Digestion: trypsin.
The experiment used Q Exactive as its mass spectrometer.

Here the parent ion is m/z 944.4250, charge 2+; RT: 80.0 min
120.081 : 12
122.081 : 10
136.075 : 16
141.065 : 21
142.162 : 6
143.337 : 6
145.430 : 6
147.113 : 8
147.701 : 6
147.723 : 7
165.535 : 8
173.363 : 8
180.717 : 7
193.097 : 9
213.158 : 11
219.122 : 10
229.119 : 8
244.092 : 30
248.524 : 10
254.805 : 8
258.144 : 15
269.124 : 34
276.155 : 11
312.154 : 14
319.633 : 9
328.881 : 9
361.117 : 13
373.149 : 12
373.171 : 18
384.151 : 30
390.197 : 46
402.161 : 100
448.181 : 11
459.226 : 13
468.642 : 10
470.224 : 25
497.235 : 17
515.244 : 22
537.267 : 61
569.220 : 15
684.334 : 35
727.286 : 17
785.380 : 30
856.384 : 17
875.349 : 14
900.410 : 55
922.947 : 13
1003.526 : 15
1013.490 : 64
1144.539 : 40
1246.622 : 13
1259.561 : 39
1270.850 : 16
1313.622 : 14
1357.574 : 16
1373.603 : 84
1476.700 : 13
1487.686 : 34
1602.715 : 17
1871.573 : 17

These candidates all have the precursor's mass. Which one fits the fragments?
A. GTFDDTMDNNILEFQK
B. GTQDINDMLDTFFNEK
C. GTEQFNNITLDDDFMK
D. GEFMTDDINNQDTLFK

B.

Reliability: 0.99
Identified fragments:
120.081	immonium F
141.065	b2-H2O
147.113	y1
229.119	DI internal
244.092	QD internal
258.144	y2-H2O
269.124	b3-H2O
276.155	y2
361.117	NDM internal
373.171	y3-NH3
384.151	b4-H2O
390.197	y3
402.161	b4
497.235	b5-H2O
515.244	b5
537.267	y4
684.334	y5
727.286	b7-NH3
785.380	y6
856.384	y14-H2O++
875.349	b8
900.410	y7
1013.490	y8
1144.539	y9
1259.561	y10
1373.603	y11